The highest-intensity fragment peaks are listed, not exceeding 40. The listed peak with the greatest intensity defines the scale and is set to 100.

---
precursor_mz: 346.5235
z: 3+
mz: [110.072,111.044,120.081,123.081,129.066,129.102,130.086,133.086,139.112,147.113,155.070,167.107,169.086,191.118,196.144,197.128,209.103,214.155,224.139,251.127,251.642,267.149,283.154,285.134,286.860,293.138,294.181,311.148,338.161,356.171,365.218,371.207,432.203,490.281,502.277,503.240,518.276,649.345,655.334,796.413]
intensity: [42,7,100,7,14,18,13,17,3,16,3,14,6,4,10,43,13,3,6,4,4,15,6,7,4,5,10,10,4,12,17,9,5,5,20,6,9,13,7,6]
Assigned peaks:
147.113: y1 +K
294.181: y2 +F
365.218: y3 +A
502.277: y4 +H
251.642: y4²⁺
649.345: y5 +F
796.413: y6 +F
129.102: y1-H2O
130.086: y1-NH3
224.139: b2-H2O
371.207: b3-H2O
518.276: b4-H2O
655.334: b5-H2O
214.155: a2
209.103: internal-HA
285.134: internal-FH
356.171: internal-FHA
432.203: internal-FFH
503.240: internal-FFHA
110.072: imm H
120.081: imm F
Putative peptide: QIFFHAFK (very strong, 99%)
Theoretical neutral mass: 1036.5494 Da; Precursor mass error: -0.7 ppm; Protein: Phycobilisome rod-core linker polypeptide CpcG (cpcG, P73093); Protein's organism: Synechocystis sp.; Residues whose order the peaks leave open: Q1-I2

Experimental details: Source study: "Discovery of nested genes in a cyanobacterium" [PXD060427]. The sample is from Synechocystis sp. PCC 6803. Experimental condition: strain: PCC 6803 wild type; material: cells; genotype: wild type carrying rhamnose-inducible FLAG-tagged protein plasmid; medium: CD medium, high-density cultivation; time: 24 h after rhamnose induction; extract: anti-FLAG co-immunoprecipitation eluate. Enzyme: trypsin. Recorded on Q Exactive HF. Charge deconvolution was applied to those fragments whose charge was readable.